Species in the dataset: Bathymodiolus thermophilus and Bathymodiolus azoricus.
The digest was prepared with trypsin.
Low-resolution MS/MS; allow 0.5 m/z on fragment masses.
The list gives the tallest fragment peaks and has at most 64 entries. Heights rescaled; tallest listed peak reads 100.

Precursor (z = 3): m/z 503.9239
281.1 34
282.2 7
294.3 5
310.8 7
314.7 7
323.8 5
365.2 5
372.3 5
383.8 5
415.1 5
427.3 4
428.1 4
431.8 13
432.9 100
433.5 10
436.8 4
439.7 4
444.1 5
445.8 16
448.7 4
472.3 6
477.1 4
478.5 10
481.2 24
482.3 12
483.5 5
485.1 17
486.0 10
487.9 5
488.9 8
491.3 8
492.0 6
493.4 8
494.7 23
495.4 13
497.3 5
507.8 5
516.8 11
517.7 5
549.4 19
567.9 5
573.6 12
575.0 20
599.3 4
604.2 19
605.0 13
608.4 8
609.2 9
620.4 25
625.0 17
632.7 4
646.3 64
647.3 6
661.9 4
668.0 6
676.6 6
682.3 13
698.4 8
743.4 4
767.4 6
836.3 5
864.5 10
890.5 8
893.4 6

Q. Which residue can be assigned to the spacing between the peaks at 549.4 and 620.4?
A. Spacing 71.0 -> alanine (A), residue mass 71.0.

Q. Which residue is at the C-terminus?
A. K, lysine.

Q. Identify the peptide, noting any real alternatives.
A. KADDSEPFAALAFK - 0.99

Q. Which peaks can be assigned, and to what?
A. {"y2": 294.3, "y3": 365.2, "y5": 549.4, "y6": 620.4, "y8": 864.5, "y8(2+)": 432.9, "b6": 646.3, "b7": 743.4, "b7(2+)": 372.3, "b8": 890.5, "b8(2+)": 445.8, "b9(2+)": 481.2, "b10(2+)": 516.8, "b11(2+)": 573.6, "b12(2+)": 609.2, "b13(2+) or y13-H2O(2+)": 682.3, "b6 iso1": 647.3}

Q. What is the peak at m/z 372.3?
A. For m/z 372.3, the assignment is b7(2+): the first 7 residues (KADDSEP), charge 2+.

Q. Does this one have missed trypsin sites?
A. It contains 1, located after K1.